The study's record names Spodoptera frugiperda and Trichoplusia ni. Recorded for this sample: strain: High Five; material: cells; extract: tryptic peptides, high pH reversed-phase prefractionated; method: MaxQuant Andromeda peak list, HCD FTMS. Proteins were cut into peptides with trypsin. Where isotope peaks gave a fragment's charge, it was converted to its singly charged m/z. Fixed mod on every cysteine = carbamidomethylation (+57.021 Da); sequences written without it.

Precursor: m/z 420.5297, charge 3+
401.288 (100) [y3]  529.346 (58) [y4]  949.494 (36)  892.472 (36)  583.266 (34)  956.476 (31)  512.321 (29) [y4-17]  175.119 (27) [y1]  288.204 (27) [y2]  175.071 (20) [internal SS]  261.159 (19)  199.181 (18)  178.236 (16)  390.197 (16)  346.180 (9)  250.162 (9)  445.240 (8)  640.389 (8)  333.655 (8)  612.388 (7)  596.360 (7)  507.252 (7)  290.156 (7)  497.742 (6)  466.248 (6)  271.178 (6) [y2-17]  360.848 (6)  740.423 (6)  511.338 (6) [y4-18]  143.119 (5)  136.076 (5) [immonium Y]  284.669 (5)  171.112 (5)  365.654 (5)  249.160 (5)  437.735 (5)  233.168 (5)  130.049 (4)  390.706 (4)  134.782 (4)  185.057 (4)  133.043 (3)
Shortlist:
* MSSDYM[Oxidation]QLLR (prob. 0.50)
* M[Oxidation]SSDYMQLLR (prob. 0.35)
The peaks do not settle the modification site.
Protein: Uncharacterized protein LOC118265073 (LOC118265073, A0A9R0CYG5)
Precursor neutral mass: 1258.567 Da